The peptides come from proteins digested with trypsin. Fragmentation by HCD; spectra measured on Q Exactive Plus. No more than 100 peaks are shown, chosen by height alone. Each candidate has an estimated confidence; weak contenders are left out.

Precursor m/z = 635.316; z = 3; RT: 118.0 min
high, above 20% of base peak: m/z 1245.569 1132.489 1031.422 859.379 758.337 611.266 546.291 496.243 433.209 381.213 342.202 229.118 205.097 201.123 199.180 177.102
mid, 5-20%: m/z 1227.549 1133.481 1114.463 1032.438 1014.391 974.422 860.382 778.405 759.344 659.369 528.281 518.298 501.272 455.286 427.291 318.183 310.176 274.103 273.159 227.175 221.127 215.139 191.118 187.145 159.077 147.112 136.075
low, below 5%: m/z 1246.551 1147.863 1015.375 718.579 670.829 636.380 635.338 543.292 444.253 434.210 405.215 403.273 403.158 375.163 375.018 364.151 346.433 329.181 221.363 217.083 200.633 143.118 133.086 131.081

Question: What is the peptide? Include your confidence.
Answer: GFIDIILTGDTFDDAYK, secure

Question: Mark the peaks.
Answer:
int. TG-CO	131.08
imm Y	136.08
y1	147.11
int. TG	159.08
a2	177.10
int. LT-CO	187.15
int. II-CO	199.18
int. ID-CO	201.12
b2	205.10
int. LT	215.14
int. DT	217.08
int. II	227.18
int. ID	229.12
int. TGD	274.10
y2	310.18
b3	318.18
int. IDI	342.20
int. DTF	364.15
y3	381.21
a4	405.22
b4	433.21
b4 13C	434.21
int. IDII	455.29
y4	496.24
a5	518.30
b5-H2O	528.28
b5	546.29
y5	611.27
b6	659.37
y12-H2O 2+	670.83
y6	758.34
y6 13C	759.34
y7	859.38
y7 13C	860.38
y8	974.42
y9-NH3	1014.39
y9	1031.42
y10-H2O	1114.46
y10	1132.49
y11-H2O	1227.55
y11	1245.57